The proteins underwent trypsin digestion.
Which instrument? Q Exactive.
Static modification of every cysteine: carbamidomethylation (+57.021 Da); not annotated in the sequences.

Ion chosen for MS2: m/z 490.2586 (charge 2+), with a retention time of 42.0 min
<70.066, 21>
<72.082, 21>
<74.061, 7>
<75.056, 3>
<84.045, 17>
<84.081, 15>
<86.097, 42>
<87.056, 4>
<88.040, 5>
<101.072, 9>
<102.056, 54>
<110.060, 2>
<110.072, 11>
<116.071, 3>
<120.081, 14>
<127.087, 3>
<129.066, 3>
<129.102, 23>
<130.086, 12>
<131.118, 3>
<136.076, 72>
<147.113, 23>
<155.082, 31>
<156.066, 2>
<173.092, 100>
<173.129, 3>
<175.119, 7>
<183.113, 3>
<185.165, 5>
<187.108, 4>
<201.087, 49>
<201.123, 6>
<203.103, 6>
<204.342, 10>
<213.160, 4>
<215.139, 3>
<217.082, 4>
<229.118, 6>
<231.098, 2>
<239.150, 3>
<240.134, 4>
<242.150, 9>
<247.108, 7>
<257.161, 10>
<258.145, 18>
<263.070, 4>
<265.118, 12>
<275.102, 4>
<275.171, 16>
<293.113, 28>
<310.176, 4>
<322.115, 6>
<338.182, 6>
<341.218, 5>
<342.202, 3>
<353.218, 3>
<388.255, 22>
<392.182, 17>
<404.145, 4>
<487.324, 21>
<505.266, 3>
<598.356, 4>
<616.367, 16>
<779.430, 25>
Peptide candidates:
  AEYEVLQK	0.99
PTMs: none
Molecular formula: C44H70N10O15
Precursor error: +0.4 ppm
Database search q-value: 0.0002
Peak annotations: [(147.113, "y1"), (275.171, "y2"), (388.255, "y3"), (487.324, "y4"), (616.367, "y5"), (779.430, "y6"), (201.087, "b2"), (129.102, "y1-H2O"), (130.086, "y1-NH3"), (257.161, "y2-H2O"), (258.145, "y2-NH3"), (598.356, "y5-H2O"), (173.092, "a2"), (185.165, "int VL-CO"), (201.123, "int EV-CO"), (213.160, "int VL"), (229.118, "int EV"), (242.150, "int LQ"), (265.118, "int EY-CO"), (275.102, "int EY-H2O"), (293.113, "int EY"), (341.218, "int VLQ"), (342.202, "int EVL"), (392.182, "int YEV"), (505.266, "int YEVL"), (72.082, "Imm-V"), (84.045, "Imm-E-H2O"), (84.081, "Imm-K-NH3"), (86.097, "Imm-L/I"), (101.072, "Imm-Q"), (102.056, "Imm-E"), (136.076, "Imm-Y")]